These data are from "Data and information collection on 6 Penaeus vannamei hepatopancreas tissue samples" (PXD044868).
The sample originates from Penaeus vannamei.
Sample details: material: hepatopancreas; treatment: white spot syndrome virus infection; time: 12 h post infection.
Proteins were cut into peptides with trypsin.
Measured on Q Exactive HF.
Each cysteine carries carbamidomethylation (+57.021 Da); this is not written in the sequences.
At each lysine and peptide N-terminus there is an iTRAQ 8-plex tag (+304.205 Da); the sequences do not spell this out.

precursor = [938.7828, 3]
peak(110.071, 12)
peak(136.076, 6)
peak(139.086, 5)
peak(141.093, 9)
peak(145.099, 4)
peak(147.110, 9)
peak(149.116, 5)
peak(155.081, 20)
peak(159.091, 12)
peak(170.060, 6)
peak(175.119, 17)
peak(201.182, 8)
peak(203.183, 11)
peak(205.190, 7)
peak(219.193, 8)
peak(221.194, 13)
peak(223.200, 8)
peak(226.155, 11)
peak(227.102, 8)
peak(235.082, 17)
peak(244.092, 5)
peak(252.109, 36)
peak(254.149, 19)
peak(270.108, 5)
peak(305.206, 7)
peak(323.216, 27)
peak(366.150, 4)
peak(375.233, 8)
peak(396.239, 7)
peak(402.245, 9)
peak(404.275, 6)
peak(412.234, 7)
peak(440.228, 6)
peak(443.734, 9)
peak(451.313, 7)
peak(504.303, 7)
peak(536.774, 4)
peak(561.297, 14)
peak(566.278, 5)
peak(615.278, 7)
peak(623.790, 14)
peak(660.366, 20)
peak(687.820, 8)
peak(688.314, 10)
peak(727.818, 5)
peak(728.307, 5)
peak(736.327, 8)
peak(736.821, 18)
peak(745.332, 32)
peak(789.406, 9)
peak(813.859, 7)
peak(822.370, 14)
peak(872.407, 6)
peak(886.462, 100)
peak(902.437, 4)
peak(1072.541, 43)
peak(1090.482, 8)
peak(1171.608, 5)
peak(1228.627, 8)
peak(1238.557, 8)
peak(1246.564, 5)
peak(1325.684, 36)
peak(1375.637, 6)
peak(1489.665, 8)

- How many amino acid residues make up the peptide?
  It contains 23 residues.

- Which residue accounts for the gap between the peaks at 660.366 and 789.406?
  A residue mass of 129.043, that of glutamate (E), matches the observed gap of 129.040.

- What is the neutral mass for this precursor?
  Neutral mass = 3 × (m/z − 1.00728) = 2813.327 Da.

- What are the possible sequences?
  * NHNTMGTADQDPGVWPEVGEISR (99%)

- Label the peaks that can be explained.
  110.071 imm(H)
155.081 int PG
159.091 imm(W)
175.119 y1+
227.102 int PE
244.092 int DQ
252.109 int HN
254.149 int PGV
270.108 int DPG
375.233 y3+
440.228 int PGVW
443.734 y8++
536.774 y9++
561.297 y5+
566.278 b8++
615.278 b9-NH3++
623.790 b9++
660.366 y6+
687.820 b10++
736.327 b11-H2O++
736.821 b11-NH3++
745.332 b11++
789.406 y7+
813.859 b13-NH3++
822.370 b13++
886.462 y8+
902.437 b5+
1072.541 y9+
1171.608 y10+
1228.627 y11+
1246.564 b9+
1325.684 y12+
1489.665 b11+